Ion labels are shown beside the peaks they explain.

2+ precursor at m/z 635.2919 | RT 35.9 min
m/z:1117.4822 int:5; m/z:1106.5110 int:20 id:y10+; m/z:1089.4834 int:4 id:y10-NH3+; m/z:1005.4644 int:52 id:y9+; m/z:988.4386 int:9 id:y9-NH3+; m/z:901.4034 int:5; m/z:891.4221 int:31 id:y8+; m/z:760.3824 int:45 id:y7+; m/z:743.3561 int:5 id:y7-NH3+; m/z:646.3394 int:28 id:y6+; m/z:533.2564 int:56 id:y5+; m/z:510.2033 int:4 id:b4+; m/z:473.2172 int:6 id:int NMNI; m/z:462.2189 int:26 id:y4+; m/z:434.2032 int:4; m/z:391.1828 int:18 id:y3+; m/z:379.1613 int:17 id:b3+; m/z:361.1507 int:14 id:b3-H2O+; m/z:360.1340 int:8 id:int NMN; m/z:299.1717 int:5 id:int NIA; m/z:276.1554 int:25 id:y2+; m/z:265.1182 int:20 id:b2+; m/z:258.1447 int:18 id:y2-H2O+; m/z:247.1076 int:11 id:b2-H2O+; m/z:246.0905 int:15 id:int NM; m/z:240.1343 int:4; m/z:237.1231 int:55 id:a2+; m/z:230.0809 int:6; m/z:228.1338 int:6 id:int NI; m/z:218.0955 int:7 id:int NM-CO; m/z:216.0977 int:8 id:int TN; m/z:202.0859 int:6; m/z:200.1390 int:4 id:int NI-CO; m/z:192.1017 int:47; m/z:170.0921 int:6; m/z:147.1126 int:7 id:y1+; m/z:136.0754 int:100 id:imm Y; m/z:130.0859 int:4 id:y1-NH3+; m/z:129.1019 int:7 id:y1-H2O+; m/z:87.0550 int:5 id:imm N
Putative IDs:
1. YTNMNIAADEK: 99%
Modified residues: none | Elemental formula: C53H84N14O20S | Theoretical neutral mass: 1268.5707 Da | Matched intensity: 89% | Backbone bonds with an ion: 10 of 10 | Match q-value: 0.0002

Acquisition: The sample comes from Arabidopsis thaliana. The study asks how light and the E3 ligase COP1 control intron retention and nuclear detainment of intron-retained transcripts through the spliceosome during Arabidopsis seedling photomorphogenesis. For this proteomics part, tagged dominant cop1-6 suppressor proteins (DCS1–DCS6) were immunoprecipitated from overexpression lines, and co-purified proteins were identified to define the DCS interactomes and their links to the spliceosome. Sample conditions: genotype: DCS3 overexpression (HA tag); treatment: immunoprecipitation bait DCS3 (HA tag). Cleavage enzyme: trypsin. The mass spectrometer used was Orbitrap Fusion, with HCD as the fragmentation method.